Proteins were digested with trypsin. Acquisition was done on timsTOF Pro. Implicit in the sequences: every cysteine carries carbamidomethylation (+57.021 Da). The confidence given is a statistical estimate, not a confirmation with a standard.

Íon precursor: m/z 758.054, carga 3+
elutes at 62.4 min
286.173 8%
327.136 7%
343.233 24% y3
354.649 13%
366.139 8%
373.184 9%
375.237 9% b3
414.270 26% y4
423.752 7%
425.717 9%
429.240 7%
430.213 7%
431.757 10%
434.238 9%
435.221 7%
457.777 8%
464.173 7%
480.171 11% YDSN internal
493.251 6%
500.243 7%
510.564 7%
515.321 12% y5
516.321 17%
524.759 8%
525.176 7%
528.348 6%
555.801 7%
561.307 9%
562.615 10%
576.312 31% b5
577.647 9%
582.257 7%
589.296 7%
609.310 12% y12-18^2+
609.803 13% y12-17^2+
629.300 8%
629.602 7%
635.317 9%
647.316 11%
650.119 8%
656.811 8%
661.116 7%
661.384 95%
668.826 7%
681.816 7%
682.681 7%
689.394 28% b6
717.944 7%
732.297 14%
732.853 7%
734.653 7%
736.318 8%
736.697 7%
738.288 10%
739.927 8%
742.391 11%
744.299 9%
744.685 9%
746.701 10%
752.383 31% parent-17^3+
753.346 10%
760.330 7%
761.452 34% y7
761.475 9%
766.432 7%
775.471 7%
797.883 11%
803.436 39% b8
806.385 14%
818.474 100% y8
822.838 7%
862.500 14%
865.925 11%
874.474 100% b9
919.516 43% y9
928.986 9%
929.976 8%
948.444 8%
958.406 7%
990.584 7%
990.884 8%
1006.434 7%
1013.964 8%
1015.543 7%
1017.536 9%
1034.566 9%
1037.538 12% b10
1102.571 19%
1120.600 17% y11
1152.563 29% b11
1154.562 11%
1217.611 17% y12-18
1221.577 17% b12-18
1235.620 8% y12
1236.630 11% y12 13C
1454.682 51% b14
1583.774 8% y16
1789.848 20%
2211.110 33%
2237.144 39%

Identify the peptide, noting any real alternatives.
1. KVFSNIGGAYDSNTGVFTAPVK - 99%

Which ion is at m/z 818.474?
The peak at m/z 818.474 is the ion y8, which here means the last 8 residues (GVFTAPVK), charge 1+.

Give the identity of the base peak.
Identity of m/z 818.474: y8 - the last 8 residues (GVFTAPVK), charge 1+.